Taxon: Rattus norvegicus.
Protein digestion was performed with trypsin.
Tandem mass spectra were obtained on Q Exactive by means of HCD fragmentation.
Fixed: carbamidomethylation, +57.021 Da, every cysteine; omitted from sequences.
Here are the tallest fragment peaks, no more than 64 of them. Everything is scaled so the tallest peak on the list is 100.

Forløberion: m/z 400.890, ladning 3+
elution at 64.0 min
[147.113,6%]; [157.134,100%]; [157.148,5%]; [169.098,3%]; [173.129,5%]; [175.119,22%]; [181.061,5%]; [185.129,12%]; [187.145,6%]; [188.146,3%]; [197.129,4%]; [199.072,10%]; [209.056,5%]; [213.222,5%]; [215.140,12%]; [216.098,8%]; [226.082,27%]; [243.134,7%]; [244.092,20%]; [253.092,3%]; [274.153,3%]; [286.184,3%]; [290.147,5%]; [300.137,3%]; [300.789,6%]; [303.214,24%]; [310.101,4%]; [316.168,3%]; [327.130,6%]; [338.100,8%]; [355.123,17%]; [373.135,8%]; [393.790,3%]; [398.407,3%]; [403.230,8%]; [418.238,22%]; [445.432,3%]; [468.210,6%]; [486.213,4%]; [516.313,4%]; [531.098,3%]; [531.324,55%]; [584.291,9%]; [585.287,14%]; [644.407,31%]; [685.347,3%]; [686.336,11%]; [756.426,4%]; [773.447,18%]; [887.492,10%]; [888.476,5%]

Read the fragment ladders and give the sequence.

The 3+ precursor ion, m/z 400.890, has neutral mass 1199.648 Da.

Take water plus a proton (19.018) as the start and read the y series from the C-terminus:
y1 147.113: +128.095 = K
y2 303.214: +156.101 = R
y3 418.238: +115.024 = D
y4 531.324: +113.086 = L/I
y5 644.407: +113.083 = L/I
y6 773.447: +129.040 = E
y7 887.492: +114.045 = N
Between the last y ion and the whole peptide (MH+): 313.16 = an open gap

These singly charged ions give only part of the sequence: {313.16}NELLDRK. Mass does not tell L from I, so L stands for either.

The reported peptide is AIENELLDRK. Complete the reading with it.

313.16 Da is AIE, whose residues add up to 313.164.
Its calculated mass is 1199.651 Da, and the precursor gives 1199.648.

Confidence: 99%
Fragment ions: 147.113 = y1; 157.134 = a2; 185.129 = b2; 215.140 = int(IE-CO); 216.098 = int(EN-CO); 226.082 = int(EN-H2O); 243.134 = int(IE); 244.092 = int(EN); 286.184 = y2-NH3; 303.214 = y2; 355.123 = int(ENE-H2O); 373.135 = int(ENE); 418.238 = y3; 531.324 = y4; 644.407 = y5; 756.426 = y6-NH3; 773.447 = y6; 887.492 = y7